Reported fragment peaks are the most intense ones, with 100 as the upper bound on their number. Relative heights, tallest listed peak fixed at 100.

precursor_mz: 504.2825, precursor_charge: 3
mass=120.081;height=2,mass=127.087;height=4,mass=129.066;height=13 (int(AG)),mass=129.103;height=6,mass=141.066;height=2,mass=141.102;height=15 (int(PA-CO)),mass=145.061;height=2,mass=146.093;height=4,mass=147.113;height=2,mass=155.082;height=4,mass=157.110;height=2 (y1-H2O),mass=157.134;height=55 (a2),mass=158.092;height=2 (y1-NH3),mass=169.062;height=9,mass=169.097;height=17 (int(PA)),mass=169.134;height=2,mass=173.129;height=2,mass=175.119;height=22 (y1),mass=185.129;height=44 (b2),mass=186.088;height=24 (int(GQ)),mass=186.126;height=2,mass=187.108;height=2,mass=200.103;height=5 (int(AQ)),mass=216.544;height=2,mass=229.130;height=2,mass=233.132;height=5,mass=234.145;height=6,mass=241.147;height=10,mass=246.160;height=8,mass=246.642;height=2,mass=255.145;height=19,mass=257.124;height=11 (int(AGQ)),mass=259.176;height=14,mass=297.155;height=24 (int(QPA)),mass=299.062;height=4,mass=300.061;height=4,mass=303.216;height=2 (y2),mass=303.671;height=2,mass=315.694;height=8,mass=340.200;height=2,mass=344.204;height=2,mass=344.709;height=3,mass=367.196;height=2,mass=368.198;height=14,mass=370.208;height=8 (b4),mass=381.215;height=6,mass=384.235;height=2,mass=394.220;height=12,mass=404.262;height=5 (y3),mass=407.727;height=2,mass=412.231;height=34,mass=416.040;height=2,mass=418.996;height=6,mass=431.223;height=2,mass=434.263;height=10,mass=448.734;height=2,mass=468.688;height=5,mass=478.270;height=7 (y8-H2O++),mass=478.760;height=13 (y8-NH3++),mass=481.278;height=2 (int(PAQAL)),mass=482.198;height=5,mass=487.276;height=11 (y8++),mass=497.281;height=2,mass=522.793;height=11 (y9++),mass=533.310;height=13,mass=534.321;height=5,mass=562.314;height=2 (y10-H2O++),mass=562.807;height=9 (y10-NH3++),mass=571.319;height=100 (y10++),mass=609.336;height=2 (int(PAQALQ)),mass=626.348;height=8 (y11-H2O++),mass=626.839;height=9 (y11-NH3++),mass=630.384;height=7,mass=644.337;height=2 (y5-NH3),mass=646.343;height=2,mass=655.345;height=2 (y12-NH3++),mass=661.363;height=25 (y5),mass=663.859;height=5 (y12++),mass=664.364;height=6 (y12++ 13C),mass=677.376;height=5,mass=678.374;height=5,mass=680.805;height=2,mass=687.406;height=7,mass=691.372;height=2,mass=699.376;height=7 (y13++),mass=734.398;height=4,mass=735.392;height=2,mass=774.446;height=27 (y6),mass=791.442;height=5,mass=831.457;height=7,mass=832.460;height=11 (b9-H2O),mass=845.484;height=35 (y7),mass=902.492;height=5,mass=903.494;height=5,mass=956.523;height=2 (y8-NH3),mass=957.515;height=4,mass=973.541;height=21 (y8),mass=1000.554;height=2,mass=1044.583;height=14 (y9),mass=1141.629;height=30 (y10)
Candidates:
- LAGQPAQALQETKR - 99%
Modifications: none | Molecular formula: C64H111N21O21 | Mass error: -0.4 ppm | Explained intensity: 65% | Source protein: Enoyl-CoA hydratase (FRAAL5483, Q0REJ3) | Protein positions: 203-216 | Organism: Frankia alni | Order not shown by the fragments: G3-Q4, Q10-E11
Likely co-fragmented peptide: RPGTPPAGSGPVSLSK (3+), giving y1 at 147.11, y2 at 234.15, b4 at 412.23, y4 at 434.26, y6 at 630.38, b7 at 677.38, y7 at 687.41, b8 at 734.40, y9 at 831.46, y10 at 902.49

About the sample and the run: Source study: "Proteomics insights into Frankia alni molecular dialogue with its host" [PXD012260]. Sample source (organism): Frankia alni ACN14a. Sample conditions: strain: ACN14a. Digestion enzyme: trypsin. Acquisition instrument: Q Exactive.